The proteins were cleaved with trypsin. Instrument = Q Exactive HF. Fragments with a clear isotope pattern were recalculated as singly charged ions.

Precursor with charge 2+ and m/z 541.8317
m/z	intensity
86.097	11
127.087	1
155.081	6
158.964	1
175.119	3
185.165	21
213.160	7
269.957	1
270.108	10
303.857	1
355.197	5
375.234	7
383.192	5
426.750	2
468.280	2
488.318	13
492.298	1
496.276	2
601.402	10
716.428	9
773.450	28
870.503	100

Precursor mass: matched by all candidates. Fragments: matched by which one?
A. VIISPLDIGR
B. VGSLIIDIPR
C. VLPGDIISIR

C

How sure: confident
Fragment ions:
870.503,y8
773.450,y7
185.165,a2
488.318,y4
86.097,immonium L/I
601.402,y5
270.108,int. PGD
716.428,y6
375.234,y3
213.160,b2
155.081,int. PG
383.192,int. LPGD
175.119,y1
496.276,int. PGDII
426.750,y8-H2O 2+
127.087,int. PG-CO
492.298,y9 2+